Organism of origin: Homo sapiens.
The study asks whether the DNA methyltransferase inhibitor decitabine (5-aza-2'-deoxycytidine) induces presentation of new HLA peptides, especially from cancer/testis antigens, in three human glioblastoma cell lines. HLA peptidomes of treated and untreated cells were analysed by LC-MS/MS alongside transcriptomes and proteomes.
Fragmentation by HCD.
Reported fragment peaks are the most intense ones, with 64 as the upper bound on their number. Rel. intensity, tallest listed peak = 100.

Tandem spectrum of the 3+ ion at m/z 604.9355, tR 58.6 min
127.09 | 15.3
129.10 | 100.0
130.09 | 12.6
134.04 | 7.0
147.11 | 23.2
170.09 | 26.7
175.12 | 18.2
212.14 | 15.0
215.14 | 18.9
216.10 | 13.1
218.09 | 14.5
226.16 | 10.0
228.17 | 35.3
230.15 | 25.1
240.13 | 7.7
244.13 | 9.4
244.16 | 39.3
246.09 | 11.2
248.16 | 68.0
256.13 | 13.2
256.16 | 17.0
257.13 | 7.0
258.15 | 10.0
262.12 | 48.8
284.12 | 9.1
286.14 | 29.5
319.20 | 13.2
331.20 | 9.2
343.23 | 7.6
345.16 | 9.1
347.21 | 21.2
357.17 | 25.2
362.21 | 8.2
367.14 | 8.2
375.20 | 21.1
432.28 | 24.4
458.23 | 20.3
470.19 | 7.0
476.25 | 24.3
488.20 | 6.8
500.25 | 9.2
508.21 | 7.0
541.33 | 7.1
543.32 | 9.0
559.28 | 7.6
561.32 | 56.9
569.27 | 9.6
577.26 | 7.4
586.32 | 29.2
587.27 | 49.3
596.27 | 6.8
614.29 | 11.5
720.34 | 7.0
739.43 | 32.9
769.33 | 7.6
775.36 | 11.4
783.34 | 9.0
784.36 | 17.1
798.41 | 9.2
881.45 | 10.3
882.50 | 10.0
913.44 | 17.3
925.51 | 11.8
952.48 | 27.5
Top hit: NMEKEHMDAINHDTK
Confidence in the match: 99%
PTMs: none | Backbone bonds with an ion: 8 of 14 | From protein: Structural maintenance of chromosomes protein 3 (SMC3, Q9UQE7) | Species: Homo sapiens | Observed mass: 1811.785 Da | Residues whose order the peaks leave open: N1-M2, E3-H6, A9-I10, H12-D13
Peak assignments:
127.09 | 15.3 (unknown)
129.10 | 100.0 (y1-H2O)
130.09 | 12.6 (y1-NH3)
134.04 | 7.0 (unknown)
147.11 | 23.2 (y1)
170.09 | 26.7 (unknown)
175.12 | 18.2 (unknown)
212.14 | 15.0 (unknown)
215.14 | 18.9 (unknown)
216.10 | 13.1 (unknown)
218.09 | 14.5 (a2)
226.16 | 10.0 (unknown)
228.17 | 35.3 (unknown)
230.15 | 25.1 (y2-H2O)
240.13 | 7.7 (unknown)
244.13 | 9.4 (unknown)
244.16 | 39.3 (unknown)
246.09 | 11.2 (b2)
248.16 | 68.0 (y2)
256.13 | 13.2 (unknown)
256.16 | 17.0 (unknown)
257.13 | 7.0 (unknown)
258.15 | 10.0 (unknown)
262.12 | 48.8 (unknown)
284.12 | 9.1 (unknown)
286.14 | 29.5 (unknown)
319.20 | 13.2 (unknown)
331.20 | 9.2 (unknown)
343.23 | 7.6 (unknown)
345.16 | 9.1 (unknown)
347.21 | 21.2 (unknown)
357.17 | 25.2 (unknown)
362.21 | 8.2 (unknown)
367.14 | 8.2 (int NHD)
375.20 | 21.1 (unknown)
432.28 | 24.4 (unknown)
458.23 | 20.3 (unknown)
470.19 | 7.0 (unknown)
476.25 | 24.3 (unknown)
488.20 | 6.8 (unknown)
500.25 | 9.2 (y4)
508.21 | 7.0 (b8++)
541.33 | 7.1 (unknown)
543.32 | 9.0 (unknown)
559.28 | 7.6 (unknown)
561.32 | 56.9 (unknown)
569.27 | 9.6 (unknown)
577.26 | 7.4 (unknown)
586.32 | 29.2 (unknown)
587.27 | 49.3 (unknown)
596.27 | 6.8 (y5-H2O)
614.29 | 11.5 (y5)
720.34 | 7.0 (unknown)
739.43 | 32.9 (unknown)
769.33 | 7.6 (b6)
775.36 | 11.4 (y13-H2O++)
783.34 | 9.0 (b13++)
784.36 | 17.1 (y13++)
798.41 | 9.2 (y7)
881.45 | 10.3 (unknown)
882.50 | 10.0 (unknown)
913.44 | 17.3 (y8)
925.51 | 11.8 (unknown)
952.48 | 27.5 (unknown)